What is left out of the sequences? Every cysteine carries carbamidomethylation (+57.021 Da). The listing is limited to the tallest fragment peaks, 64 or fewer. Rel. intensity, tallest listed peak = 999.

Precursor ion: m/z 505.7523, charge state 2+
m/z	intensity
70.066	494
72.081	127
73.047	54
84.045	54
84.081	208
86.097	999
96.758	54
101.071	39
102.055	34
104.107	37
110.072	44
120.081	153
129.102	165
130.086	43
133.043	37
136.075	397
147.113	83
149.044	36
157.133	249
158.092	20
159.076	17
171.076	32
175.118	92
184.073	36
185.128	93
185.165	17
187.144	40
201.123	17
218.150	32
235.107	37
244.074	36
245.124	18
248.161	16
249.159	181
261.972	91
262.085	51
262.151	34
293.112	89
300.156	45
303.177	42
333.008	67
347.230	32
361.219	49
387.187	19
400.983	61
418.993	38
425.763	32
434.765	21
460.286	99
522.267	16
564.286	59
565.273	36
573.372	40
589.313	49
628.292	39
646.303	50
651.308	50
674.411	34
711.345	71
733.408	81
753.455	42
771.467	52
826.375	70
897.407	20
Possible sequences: {"LADFGSCIK": 0.99}
Modified residues: only the fixed ones
Chemical formula: C44H71N11O14S
Precursor error: -0.2 ppm
Share of listed intensity explained: 42%
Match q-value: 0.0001
Protein: non-specific serine/threonine protein kinase (TRIADDRAFT_33180, B3SCB2)
Precursor neutral mass: 1009.490 Da
Residues whose order the peaks leave open: G5-I8
Fragment ions:
70.066	494	unassigned
72.081	127	unassigned
73.047	54	unassigned
84.045	54	unassigned
84.081	208	imm K-NH3
86.097	999	imm L/I
96.758	54	unassigned
101.071	39	unassigned
102.055	34	unassigned
104.107	37	unassigned
110.072	44	unassigned
120.081	153	imm F
129.102	165	y1-H2O
130.086	43	y1-NH3
133.043	37	imm C(cam)
136.075	397	unassigned
147.113	83	y1
149.044	36	unassigned
157.133	249	a2
158.092	20	unassigned
159.076	17	unassigned
171.076	32	unassigned
175.118	92	unassigned
184.073	36	unassigned
185.128	93	b2
185.165	17	unassigned
187.144	40	unassigned
201.123	17	unassigned
218.150	32	unassigned
235.107	37	unassigned
244.074	36	unassigned
245.124	18	unassigned
248.161	16	unassigned
249.159	181	unassigned
261.972	91	unassigned
262.085	51	unassigned
262.151	34	unassigned
293.112	89	unassigned
300.156	45	b3
303.177	42	unassigned
333.008	67	unassigned
347.230	32	unassigned
361.219	49	unassigned
387.187	19	unassigned
400.983	61	unassigned
418.993	38	unassigned
425.763	32	unassigned
434.765	21	unassigned
460.286	99	unassigned
522.267	16	unassigned
564.286	59	y5
565.273	36	unassigned
573.372	40	unassigned
589.313	49	unassigned
628.292	39	unassigned
646.303	50	unassigned
651.308	50	unassigned
674.411	34	unassigned
711.345	71	y6
733.408	81	unassigned
753.455	42	unassigned
771.467	52	unassigned
826.375	70	y7
897.407	20	y8

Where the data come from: Sample from Trichoplax sp. H2. Sample conditions: material: whole animals. Proteolytic enzyme: trypsin. How were the spectra acquired? On Q Exactive, using HCD.